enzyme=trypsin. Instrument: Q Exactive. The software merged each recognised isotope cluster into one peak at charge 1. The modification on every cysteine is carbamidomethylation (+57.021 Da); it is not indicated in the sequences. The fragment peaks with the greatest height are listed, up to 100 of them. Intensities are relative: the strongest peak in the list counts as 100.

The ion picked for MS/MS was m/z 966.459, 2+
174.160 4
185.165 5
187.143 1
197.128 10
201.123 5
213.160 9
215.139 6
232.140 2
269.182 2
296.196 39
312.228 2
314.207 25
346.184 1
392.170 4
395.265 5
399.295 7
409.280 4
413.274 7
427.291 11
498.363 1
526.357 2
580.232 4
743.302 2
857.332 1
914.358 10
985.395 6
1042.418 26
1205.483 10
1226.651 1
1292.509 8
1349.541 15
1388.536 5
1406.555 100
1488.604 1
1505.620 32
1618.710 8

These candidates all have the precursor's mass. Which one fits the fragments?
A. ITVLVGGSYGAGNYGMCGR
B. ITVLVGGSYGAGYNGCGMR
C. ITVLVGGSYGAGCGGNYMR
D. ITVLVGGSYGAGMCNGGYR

The answer is A. Tally of matched b and y ions: 18 for A, 15 for B, 14 for C and 14 for D.

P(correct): 99%
Fragment assignments: 232.140 is y2 | 392.170 is y3 | 580.232 is y5 | 743.302 is y6 | 857.332 is y7 | 914.358 is y8 | 985.395 is y9 | 1042.418 is y10 | 1205.483 is y11 | 1292.509 is y12 | 1349.541 is y13 | 1406.555 is y14 | 1505.620 is y15 | 1618.710 is y16 | 215.139 is b2 | 314.207 is b3 | 427.291 is b4 | 526.357 is b5 | 1388.536 is y14-H2O | 1488.604 is y15-NH3 | 197.128 is b2-H2O | 296.196 is b3-H2O | 409.280 is b4-H2O | 187.143 is a2 | 399.295 is a4 | 498.363 is a5 | 185.165 is internal-VL-CO | 201.123 is internal-TV | 213.160 is internal-VL | 312.228 is internal-VLV | 413.274 is internal-TVLV